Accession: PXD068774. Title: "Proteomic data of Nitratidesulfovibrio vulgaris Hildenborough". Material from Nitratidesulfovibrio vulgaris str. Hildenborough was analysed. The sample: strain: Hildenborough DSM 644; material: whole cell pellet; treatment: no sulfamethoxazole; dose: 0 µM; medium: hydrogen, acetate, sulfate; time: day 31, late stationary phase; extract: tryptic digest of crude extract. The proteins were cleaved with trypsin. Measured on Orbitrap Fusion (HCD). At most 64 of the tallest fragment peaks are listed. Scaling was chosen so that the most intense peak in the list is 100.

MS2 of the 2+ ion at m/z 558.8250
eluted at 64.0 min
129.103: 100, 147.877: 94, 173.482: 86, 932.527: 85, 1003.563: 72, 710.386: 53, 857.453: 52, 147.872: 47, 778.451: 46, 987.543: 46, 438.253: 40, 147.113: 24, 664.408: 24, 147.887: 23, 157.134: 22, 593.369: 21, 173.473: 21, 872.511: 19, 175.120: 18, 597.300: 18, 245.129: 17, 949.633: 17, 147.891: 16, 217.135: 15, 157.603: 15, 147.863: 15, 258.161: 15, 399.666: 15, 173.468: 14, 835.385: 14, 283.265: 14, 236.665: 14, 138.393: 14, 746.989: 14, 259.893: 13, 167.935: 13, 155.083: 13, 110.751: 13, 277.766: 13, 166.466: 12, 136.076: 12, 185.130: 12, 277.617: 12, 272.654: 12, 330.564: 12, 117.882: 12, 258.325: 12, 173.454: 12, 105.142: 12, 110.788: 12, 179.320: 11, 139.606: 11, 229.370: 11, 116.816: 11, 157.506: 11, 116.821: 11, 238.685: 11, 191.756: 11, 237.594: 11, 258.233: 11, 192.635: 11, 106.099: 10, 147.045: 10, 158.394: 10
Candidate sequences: {"IAGPNAYGLLK": "very strong"}
Modifications: none
Calculated monoisotopic mass: 1115.6339 Da
Precursor error: +1.4 ppm
Bonds covered: 8 of 10
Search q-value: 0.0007
Source protein: Peptide chain release factor 2 (prfB, Q72AX9)
Location: 183-193
Measured neutral mass: 1115.635 Da
Fragment annotation:
129.103: 100 = y_1-H2O, 147.877: 94 = unassigned, 173.482: 86 = unassigned, 932.527: 85 = y_9, 1003.563: 72 = y_10, 710.386: 53 = unassigned, 857.453: 52 = b_9, 147.872: 47 = unassigned, 778.451: 46 = y_7, 987.543: 46 = unassigned, 438.253: 40 = y_8++, 147.113: 24 = y_1, 664.408: 24 = y_6, 147.887: 23 = unassigned, 157.134: 22 = a_2, 593.369: 21 = y_5, 173.473: 21 = unassigned, 872.511: 19 = unassigned, 175.120: 18 = unassigned, 597.300: 18 = unassigned, 245.129: 17 = unassigned, 949.633: 17 = unassigned, 147.891: 16 = unassigned, 217.135: 15 = unassigned, 157.603: 15 = unassigned, 147.863: 15 = unassigned, 258.161: 15 = unassigned, 399.666: 15 = unassigned, 173.468: 14 = unassigned, 835.385: 14 = unassigned, 283.265: 14 = unassigned, 236.665: 14 = unassigned, 138.393: 14 = unassigned, 746.989: 14 = unassigned, 259.893: 13 = unassigned, 167.935: 13 = unassigned, 155.083: 13 = unassigned, 110.751: 13 = unassigned, 277.766: 13 = unassigned, 166.466: 12 = unassigned, 136.076: 12 = Y immonium, 185.130: 12 = b_2, 277.617: 12 = unassigned, 272.654: 12 = unassigned, 330.564: 12 = unassigned, 117.882: 12 = unassigned, 258.325: 12 = unassigned, 173.454: 12 = unassigned, 105.142: 12 = unassigned, 110.788: 12 = unassigned, 179.320: 11 = unassigned, 139.606: 11 = unassigned, 229.370: 11 = unassigned, 116.816: 11 = unassigned, 157.506: 11 = unassigned, 116.821: 11 = unassigned, 238.685: 11 = unassigned, 191.756: 11 = unassigned, 237.594: 11 = unassigned, 258.233: 11 = unassigned, 192.635: 11 = unassigned, 106.099: 10 = unassigned, 147.045: 10 = unassigned, 158.394: 10 = unassigned